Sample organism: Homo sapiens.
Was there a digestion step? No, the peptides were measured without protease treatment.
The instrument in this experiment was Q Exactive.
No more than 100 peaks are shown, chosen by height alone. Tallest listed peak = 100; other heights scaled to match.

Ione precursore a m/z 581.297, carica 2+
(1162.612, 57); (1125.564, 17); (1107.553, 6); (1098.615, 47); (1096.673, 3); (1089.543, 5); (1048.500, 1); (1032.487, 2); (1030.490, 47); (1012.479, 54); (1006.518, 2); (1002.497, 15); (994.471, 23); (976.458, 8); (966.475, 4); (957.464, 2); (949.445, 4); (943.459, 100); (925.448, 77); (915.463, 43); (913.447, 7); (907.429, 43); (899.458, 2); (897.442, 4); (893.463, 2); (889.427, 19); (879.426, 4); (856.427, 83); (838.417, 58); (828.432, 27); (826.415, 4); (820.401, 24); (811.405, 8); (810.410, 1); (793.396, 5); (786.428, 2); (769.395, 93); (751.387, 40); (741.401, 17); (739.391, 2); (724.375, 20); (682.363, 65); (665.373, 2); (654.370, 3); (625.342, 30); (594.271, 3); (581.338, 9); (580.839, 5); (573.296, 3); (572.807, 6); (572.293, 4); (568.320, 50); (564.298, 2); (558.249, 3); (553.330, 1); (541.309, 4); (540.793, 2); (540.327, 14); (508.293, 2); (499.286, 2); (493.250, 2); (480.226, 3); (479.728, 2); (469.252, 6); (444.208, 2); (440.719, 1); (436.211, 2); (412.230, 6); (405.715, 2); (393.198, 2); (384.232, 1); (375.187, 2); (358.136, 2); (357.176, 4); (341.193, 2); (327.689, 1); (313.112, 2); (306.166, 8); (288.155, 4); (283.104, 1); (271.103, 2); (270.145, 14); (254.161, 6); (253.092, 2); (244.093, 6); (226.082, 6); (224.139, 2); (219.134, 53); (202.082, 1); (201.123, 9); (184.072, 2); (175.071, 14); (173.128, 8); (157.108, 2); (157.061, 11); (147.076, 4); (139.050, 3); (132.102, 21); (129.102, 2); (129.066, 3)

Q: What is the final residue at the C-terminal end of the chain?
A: Leucine or isoleucine [L/I].

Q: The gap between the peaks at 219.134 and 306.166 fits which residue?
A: Observed difference: 87.032. Matching residue: serine (S). Residue mass: 87.032.

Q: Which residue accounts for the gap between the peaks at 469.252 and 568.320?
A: A difference of 99.068 is observed; it matches valine (V), residue mass 99.068.

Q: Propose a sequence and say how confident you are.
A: RPSAGVGGSSSSL (99%)

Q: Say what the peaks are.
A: 129.066 (int AG); 132.102 (y1); 147.076 (int SS-28); 157.061 (int SS-18); 175.071 (int SS); 184.072 (int GGS-18); 201.123 (y2-18); 202.082 (int GGS); 219.134 (y2); 254.161 (b2); 288.155 (y3-18); 306.166 (y3); 341.193 (b3); 375.187 (y4-18); 384.232 (a4); 393.198 (y4); 412.230 (b4); 469.252 (b5); 480.226 (y5); 540.327 (a6); 568.320 (b6); 572.293 (precursor-18^2); 594.271 (y7); 625.342 (b7); 654.370 (a8); 682.363 (b8); 741.401 (a9); 751.387 (b9-18); 769.395 (b9); 828.432 (a10); 838.417 (b10-18); 856.427 (b10); 915.463 (a11); 925.448 (b11-18); 943.459 (b11); 1002.497 (a12); 1012.479 (b12-18); 1030.490 (b12)

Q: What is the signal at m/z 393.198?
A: That's y4 at m/z 393.198, in other words the last 4 residues (SSSL), charge 1+.

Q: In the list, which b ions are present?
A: b2, b3, b4, b5, b6, b7, b8, b9, b10, b11 and b12.